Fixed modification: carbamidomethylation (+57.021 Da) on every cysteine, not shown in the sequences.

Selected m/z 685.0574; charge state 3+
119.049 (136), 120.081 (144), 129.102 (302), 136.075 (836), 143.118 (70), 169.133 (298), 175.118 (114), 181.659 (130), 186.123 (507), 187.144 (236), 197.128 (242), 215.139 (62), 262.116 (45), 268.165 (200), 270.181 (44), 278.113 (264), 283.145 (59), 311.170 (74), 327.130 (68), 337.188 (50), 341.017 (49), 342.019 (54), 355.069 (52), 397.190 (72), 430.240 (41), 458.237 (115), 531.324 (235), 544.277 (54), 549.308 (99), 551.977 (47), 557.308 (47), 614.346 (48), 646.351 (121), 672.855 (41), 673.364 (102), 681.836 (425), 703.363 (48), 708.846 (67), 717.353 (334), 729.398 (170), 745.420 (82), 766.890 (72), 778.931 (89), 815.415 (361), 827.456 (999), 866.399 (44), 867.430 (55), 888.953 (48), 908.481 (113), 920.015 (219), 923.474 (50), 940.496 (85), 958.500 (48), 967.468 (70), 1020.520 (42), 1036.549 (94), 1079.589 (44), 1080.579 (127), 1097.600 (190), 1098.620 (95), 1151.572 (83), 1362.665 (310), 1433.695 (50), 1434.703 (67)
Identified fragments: y1 +R 175.118; y5 673.364; y5^2 337.188; y9 1097.600; y9^2 549.308; y12^2 +NFV 729.398; y13^2 +V 778.931; y14^2 +P 827.456; y16^2 +GK 920.015; b2 +TL 215.139; y9-18 1079.589; y9-17 1080.579; b2-18 197.128; a2 187.144; int(PVN) 311.170; int(PVNF) 458.237; int(PVNFV) 557.308; F immonium 120.081
Putative IDs:
1. TLGKPVNFVPVIDQDVRR	good
Modified residues: none
Elemental formula: C92H153N27O26
Calculated monoisotopic mass: 2052.1480 Da
Precursor mass error: +1.1 ppm
Protein match: Probable fatty acid synthase Fas (Fatty acid synthetase) (fas, P95029)
Measured neutral mass: 2052.150 Da
Order not fixed by the main ion series: T1-L2, G3-K4, N7-V9, P10-D13, Q14-R17

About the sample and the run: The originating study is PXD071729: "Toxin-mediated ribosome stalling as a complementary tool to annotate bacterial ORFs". Sampled organism(s): Mycobacterium tuberculosis H37Rv. Peptides were produced with trypsin as the protease. Instrument used: Orbitrap Eclipse.